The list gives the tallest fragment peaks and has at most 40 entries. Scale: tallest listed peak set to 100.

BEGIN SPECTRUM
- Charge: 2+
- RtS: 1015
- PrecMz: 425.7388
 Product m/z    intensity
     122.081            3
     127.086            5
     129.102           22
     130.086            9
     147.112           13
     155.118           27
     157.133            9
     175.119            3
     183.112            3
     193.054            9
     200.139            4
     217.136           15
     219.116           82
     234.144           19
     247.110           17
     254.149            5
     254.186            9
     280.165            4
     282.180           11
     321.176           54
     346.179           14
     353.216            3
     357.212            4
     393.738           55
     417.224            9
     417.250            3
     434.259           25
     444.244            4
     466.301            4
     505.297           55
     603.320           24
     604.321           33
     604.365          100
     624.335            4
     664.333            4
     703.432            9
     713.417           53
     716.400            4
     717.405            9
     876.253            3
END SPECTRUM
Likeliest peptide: M(ox)VVAISSK
Est. probability: 99%
Other contenders: none close
Formula: C36H67N9O12S | Monoisotopic mass: 849.4630 Da | Error: +0.1 ppm | Intensity explained: 67% | Bond coverage: 7 of 7 | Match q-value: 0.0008 | Taxon: Spironucleus salmonicida | Neutral mass: 849.463 Da
Labelled peaks:
ion	m/z
y1-H2O	129.102
y1-NH3	130.086
y1	147.112
b2-CH4SO	183.112
a2	219.116
y2	234.144
b2	247.110
b3-CH4SO	282.180
y3	321.176
b3	346.179
b4-CH4SO	353.216
precursor-CH4SO++	393.738
y4	434.259
b5-CH4SO	466.301
y5	505.297
y6	604.365
y7	703.432

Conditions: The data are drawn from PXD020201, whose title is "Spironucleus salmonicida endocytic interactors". Organism(s): Spironucleus salmonicida. Sample conditions: extract: native anti-HA co-immunoprecipitation eluate. Protease for the digest: trypsin. Measurements were performed with Orbitrap Fusion Lumos as the instrument.